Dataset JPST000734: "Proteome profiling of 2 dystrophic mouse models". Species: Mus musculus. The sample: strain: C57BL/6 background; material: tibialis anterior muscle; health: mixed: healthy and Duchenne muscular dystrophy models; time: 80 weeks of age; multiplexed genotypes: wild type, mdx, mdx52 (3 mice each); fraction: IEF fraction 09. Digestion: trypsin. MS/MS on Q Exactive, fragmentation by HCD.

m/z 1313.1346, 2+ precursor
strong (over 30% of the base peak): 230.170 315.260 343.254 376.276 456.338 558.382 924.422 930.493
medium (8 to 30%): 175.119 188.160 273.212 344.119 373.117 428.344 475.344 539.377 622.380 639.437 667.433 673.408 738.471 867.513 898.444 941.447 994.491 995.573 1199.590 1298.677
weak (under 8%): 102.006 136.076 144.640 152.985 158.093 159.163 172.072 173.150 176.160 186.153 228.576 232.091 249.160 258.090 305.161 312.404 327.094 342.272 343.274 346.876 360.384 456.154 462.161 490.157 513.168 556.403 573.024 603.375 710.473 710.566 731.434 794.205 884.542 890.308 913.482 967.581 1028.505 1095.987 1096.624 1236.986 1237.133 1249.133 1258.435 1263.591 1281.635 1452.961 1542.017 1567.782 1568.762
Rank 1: [TMT6plex]-LLM[Oxidation]QAEQTSDGPDPC[Carbamidomethyl]DM[Oxidation]VK[TMT6plex]
Probability correct: 99%
PTMs: a TMT 6/10/11-plex tag on the N-terminus, oxidation on M3, carbamidomethylation on C15, oxidation on M17 and a TMT 6/10/11-plex tag on K19 | Theoretical neutral mass: 2624.2538 Da | Error: +0.3 ppm | Bond coverage: 9 of 18 | Residues the ladder does not order: A5-D10, G11-D13, P14-D16
What each peak is:
- 230.170: cleaved tag
- 315.260: a1
- 343.254: b1
- 373.117: int DPC[Carbamidomethyl]
- 376.276: y1
- 428.344: a2
- 456.338: b2
- 475.344: y2
- 539.377: b3-64
- 558.382: y3-64
- 603.375: b3
- 622.380: y3
- 667.433: b4-64
- 673.408: y4-64
- 731.434: b4
- 738.471: b5-64
- 867.513: b6-64
- 930.493: y6-64
- 994.491: y6
- 995.573: b7-64
- 1096.624: b8-64
- 1199.590: y9-64
- 1263.591: y9
- 1298.677: b10-64
- 1567.782: b13-64